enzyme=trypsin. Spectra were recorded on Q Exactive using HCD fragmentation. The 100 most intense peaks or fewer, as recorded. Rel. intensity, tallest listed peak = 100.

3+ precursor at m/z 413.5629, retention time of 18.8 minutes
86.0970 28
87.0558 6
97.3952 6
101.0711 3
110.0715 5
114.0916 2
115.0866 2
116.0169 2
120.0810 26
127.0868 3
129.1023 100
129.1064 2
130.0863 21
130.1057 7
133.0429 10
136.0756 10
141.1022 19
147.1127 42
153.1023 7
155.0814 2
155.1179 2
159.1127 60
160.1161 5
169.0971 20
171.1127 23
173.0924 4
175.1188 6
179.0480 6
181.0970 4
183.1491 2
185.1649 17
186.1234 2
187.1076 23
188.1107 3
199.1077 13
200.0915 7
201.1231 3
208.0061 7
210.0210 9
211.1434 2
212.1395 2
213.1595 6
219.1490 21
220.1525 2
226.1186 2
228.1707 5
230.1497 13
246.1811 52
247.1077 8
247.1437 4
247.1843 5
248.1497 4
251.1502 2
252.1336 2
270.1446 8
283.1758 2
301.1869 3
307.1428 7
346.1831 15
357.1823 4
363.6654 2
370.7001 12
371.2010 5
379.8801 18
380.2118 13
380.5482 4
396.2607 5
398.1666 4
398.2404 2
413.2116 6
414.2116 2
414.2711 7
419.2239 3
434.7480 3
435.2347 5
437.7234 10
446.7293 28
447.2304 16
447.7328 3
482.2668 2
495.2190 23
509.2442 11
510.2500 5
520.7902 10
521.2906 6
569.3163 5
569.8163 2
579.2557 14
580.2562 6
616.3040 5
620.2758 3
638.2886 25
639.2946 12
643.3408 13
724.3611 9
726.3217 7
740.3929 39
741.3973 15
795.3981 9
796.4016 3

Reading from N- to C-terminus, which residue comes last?
K, that is, lysine.

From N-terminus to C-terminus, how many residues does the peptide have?
It has 12 residues.

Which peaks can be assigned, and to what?
147.1127: y1+, 246.1811: y2+, 643.3408: y6+, 740.3929: y7+, 370.7001: y7++, 434.7480: y8++, 520.7902: y10++, 569.3163: y11++, 379.8801: y11+++, 199.1077: b2+, 270.1446: b3+, 129.1023: y1-H2O+, 130.0863: y1-NH3+, 228.1707: y2-H2O+, 181.0970: b2-H2O+, 252.1336: b3-H2O+, 171.1127: a2+, 283.1758: int(ATK-H2O), 301.1869: int(ATK), 398.1666: int(PGQD), 398.2404: int(PATK), 495.2190: int(PPGQD), 101.0711: Q immonium, 130.1057: y1-H2O+ isotope, 247.1843: y2+ isotope, 371.2010: y7++ isotope, 380.2118: y11+++ isotope, 380.5482: y11+++ 2nd isotope, 521.2906: y10++ isotope, 569.8163: y11++ isotope, 741.3973: y7+ isotope

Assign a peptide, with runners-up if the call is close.
#1 TPATKPPGQDVK 99%